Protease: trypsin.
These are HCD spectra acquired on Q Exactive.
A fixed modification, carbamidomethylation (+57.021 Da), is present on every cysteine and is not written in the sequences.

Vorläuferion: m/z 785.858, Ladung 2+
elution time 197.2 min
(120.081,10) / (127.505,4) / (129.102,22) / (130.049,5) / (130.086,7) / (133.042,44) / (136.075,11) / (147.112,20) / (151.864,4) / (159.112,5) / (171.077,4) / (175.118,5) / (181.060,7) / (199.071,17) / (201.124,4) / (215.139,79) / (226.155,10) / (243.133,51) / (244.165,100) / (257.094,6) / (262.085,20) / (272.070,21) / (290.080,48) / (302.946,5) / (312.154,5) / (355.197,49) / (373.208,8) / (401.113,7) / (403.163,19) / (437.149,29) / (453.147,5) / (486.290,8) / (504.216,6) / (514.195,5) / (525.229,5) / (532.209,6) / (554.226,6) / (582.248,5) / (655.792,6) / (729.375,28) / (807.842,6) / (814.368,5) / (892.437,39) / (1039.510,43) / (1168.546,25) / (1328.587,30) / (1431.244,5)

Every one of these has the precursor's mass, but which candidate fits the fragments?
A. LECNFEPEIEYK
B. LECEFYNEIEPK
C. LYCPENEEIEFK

B, peptide LECEFYNEIEPK. Matching the b and y ions to the spectrum gives 5 for A, 12 for B and 1 for C.

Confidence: 99%
Fragment ions: [(244.165, "y2"), (215.139, "a2"), (243.133, "b2"), (355.197, "y3-H2O"), (290.080, "int EC"), (133.042, "C(cam) immonium"), (1039.510, "y8"), (892.437, "y7"), (1328.587, "y10"), (437.149, "int CEF"), (729.375, "y6"), (1168.546, "y9"), (129.102, "y1-H2O"), (272.070, "int EC-H2O"), (262.085, "int EC-CO"), (147.112, "y1"), (403.163, "b3"), (136.075, "Y immonium"), (120.081, "F immonium"), (226.155, "y2-H2O"), (373.208, "y3"), (486.290, "y4"), (130.086, "y1-NH3"), (554.226, "int EFYN"), (655.792, "y10-H2O^2"), (532.209, "b4"), (514.195, "b4-H2O")]